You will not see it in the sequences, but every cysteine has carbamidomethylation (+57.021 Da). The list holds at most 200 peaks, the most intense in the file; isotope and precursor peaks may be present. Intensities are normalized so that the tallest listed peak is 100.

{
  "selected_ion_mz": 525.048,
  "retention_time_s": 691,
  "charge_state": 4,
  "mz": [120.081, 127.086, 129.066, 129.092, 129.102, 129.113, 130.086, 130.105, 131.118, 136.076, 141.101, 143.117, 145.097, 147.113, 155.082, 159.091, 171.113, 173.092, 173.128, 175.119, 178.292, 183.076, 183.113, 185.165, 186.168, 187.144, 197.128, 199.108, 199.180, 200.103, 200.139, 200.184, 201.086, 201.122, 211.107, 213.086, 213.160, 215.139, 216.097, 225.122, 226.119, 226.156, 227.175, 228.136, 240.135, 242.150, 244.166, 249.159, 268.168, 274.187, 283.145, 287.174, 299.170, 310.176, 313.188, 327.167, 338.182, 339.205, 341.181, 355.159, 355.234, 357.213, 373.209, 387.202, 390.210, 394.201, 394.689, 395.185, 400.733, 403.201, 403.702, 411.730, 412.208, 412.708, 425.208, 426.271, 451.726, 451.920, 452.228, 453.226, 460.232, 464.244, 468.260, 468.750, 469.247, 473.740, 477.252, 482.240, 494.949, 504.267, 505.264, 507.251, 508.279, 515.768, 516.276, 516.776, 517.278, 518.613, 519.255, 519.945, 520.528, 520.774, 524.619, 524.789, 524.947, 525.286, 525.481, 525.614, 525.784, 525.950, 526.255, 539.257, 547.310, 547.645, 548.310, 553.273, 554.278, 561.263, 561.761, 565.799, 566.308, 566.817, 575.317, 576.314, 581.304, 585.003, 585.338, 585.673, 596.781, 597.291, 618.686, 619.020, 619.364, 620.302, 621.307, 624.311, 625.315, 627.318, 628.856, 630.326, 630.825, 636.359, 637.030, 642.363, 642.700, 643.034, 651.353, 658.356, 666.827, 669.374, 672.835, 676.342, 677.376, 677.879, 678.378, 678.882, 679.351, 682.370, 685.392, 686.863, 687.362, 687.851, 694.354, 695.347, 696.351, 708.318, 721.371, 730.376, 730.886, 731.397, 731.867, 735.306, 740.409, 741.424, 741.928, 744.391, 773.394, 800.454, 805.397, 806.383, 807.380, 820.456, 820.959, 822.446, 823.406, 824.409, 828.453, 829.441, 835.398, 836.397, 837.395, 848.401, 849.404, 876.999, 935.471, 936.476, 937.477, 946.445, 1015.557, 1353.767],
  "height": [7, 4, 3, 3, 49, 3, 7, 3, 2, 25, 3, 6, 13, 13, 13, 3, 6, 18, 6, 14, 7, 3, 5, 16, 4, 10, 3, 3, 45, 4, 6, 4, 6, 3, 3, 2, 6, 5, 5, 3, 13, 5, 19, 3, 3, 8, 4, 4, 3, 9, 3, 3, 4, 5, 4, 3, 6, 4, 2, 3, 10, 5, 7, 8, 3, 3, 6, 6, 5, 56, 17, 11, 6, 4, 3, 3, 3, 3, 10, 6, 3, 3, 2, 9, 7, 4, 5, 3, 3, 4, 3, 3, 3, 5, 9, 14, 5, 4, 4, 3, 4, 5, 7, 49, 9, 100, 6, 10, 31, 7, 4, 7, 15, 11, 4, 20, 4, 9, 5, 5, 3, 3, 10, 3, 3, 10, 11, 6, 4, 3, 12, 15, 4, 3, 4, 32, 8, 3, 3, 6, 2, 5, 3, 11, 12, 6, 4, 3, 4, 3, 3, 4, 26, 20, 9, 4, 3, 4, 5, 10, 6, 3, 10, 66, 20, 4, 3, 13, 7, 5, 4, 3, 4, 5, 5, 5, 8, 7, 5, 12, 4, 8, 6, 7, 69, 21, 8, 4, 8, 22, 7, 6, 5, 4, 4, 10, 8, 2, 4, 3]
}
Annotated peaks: 129.113 is R immonium | 145.097 is a2 | 155.082 is b2-H2O | 173.092 is b2 | 175.119 is y1 | 226.119 is b3-H2O | 327.167 is b4-H2O | 400.733 is y7²⁺ | 451.920 is y12³⁺ | 504.267 is y4 | 508.279 is y9²⁺ | 547.310 is y15³⁺ | 547.645 is y15³⁺ M+1 | 575.317 is y5 | 585.003 is y16³⁺ | 585.338 is y16³⁺ M+1 | 585.673 is y16³⁺ M+2 | 618.686 is y17³⁺ | 619.020 is y17³⁺ M+1 | 628.856 is y11²⁺ | 642.363 is y18³⁺ | 642.700 is y18³⁺ M+1 | 643.034 is y18³⁺ M+2 | 677.376 is y12²⁺ | 677.879 is y12²⁺ M+1 | 678.378 is y12²⁺ M+2 | 678.882 is y12²⁺ M+3 | 685.392 is y6-H2O | 741.424 is y13²⁺ | 741.928 is y13²⁺ M+1 | 800.454 is y7 | 820.456 is y15²⁺ | 820.959 is y15²⁺ M+1 | 876.999 is y16²⁺ | 1015.557 is y9 | 1353.767 is y12
Shortlist:
1) ATATISAKPQITNPKAEVTR, probability 0.99
Calculated monoisotopic mass: 2096.1590 Da
Cleavages seen: 12 of 19
Organism: Mus musculus
Precursor neutral mass: 2096.163 Da

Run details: The sample is from Mus musculus. Recorded for this sample: material: chromatoid body from testis; genotype: Smg6 germ-cell conditional knockout (Ngn3-Cre); extract: DDX4 immunoprecipitation (chromatoid body isolation). Proteolysis: trypsin. Spectra were acquired by HCD fragmentation; the instrument was LTQ Orbitrap Elite.